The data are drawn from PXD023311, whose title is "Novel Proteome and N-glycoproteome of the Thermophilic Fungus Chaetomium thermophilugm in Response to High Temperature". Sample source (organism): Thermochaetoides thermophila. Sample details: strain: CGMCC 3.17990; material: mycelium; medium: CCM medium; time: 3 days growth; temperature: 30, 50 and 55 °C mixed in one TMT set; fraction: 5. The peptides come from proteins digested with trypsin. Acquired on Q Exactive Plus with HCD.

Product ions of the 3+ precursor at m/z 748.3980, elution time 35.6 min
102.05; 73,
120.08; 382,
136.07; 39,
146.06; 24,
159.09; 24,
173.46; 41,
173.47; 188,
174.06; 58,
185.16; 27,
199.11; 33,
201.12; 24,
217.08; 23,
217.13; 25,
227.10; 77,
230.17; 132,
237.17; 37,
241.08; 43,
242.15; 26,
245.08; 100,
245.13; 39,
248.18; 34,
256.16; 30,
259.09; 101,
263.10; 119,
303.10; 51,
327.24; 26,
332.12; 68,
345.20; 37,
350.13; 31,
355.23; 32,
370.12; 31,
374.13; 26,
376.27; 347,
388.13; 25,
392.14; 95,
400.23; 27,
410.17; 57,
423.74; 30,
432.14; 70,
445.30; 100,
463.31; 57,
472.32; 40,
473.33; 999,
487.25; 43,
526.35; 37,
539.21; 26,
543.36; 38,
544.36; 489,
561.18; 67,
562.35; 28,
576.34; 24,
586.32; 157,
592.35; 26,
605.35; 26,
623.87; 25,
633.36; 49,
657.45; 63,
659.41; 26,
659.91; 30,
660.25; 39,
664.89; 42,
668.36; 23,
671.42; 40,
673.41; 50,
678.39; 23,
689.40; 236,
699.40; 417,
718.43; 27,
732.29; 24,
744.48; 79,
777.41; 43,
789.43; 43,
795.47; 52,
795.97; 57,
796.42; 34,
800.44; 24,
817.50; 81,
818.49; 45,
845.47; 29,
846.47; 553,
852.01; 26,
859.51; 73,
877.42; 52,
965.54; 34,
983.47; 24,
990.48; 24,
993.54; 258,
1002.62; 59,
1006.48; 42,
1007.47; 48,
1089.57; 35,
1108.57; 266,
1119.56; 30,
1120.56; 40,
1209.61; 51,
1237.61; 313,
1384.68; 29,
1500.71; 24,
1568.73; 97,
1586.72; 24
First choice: [+229.1629]-PC[+57.0215]VLFFDEFDSIAPK[+229.1629] 0.99
Elemental formula: C100[13C]8H161N19[15N]2O28S
Calculated mass: 2242.1750 Da
Error: -1.2 ppm
Explained intensity: 65%
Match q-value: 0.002
Protein: Peroxisomal ATPase PEX1 (CTHT_0057230, G0SCH3)
Protein positions: 969-983
Species: Chaetomium thermophilum
Fragment annotation:
376.27  y1
473.33  y2
237.17  y2++
544.36  y3
657.45  y4
744.48  y5
859.51  y6
487.25  b2
586.32  b3
699.40  b4
846.47  b5
993.54  b6
1108.57  b7
1237.61  b8
1384.68  b9
526.35  y3-H2O
1568.73  b11-H2O
965.54  a6
1209.61  a8
201.12  int. SI
217.08  int. DE-CO
245.08  int. DE
263.10  int. FD
332.12  int. FDS-H2O
350.13  int. FDS
374.13  int. FDE-H2O
392.14  int. FDE
410.17  int. FFD
539.21  int. FFDE
102.05  imm. E
120.08  imm. F
230.17  cleaved tag